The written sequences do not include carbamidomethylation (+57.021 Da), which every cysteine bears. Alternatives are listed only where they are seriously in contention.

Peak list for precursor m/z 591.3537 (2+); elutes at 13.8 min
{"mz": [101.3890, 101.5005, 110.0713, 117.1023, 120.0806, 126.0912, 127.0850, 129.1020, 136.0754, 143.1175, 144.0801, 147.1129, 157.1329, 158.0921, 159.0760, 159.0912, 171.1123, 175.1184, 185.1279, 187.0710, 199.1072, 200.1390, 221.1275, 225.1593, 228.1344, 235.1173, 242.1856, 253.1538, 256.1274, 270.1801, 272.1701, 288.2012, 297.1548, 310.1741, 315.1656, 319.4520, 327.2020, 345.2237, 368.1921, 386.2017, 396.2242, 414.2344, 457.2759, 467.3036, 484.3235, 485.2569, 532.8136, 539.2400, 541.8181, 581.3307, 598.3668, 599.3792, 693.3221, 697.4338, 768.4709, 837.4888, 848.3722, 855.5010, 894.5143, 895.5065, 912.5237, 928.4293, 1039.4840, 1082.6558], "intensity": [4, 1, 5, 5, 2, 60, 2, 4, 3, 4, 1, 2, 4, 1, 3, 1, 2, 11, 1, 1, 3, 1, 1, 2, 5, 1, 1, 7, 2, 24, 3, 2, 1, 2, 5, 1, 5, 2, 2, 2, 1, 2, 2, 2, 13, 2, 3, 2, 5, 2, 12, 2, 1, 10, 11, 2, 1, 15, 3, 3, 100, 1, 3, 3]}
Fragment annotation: y1 +R (175.1184) | y2 +L (288.2012) | y4 +PV (484.3235) | y5 +N (598.3668) | y6 +V (697.4338) | y7 +A (768.4709) | y8 +S (855.5010) | y9 +G (912.5237) | y10²⁺ +K[Acetyl] (541.8181) | b2 +VK[Acetyl] (270.1801) | b3 +G (327.2020) | b4 +S (414.2344) | y1-NH3 (158.0921) | y8-H2O (837.4888) | y10-H2O²⁺ (532.8136) | b2-NH3 (253.1538) | b3-NH3 (310.1741) | b4-H2O (396.2242) | a2 (242.1856) | int(SA) (159.0760) | int(AV) (171.1123) | int(K[Acetyl]G-CO) (200.1390) | int(K[Acetyl]G) (228.1344) | int(K[Acetyl]GS-H2O) (297.1548) | int(K[Acetyl]GS) (315.1656) | int(K[Acetyl]GSA) (386.2017) | imm K(ac)-NH3 (126.0912) | imm K(ac) (143.1175)
Putative IDs: {"VK[Acetyl]GSAVNPVLR": "confident"}
Chemical formula: C52H92N16O15; Calculated monoisotopic mass: 1180.6928 Da; Precursor error: +0.0 ppm; Backbone bonds with an ion: 9 of 10; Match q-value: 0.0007; Source protein: Isocitrate dehydrogenase [NADP] (idh, Q9KZF3); Position in protein: 129-139; Residues the ladder does not order: P8-V9

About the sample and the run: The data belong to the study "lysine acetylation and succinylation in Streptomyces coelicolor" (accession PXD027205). Sample organism: Streptomyces coelicolor. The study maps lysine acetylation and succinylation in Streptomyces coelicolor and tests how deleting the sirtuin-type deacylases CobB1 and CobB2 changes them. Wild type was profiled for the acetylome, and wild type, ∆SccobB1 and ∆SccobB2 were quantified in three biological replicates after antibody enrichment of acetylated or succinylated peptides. The sample: strain: M145; material: mycelium cells; medium: TSB with 50 mM glucose; time: log phase, 2 days. The digesting enzyme was trypsin. Data were collected with HCD fragmentation on Q Exactive HF-X.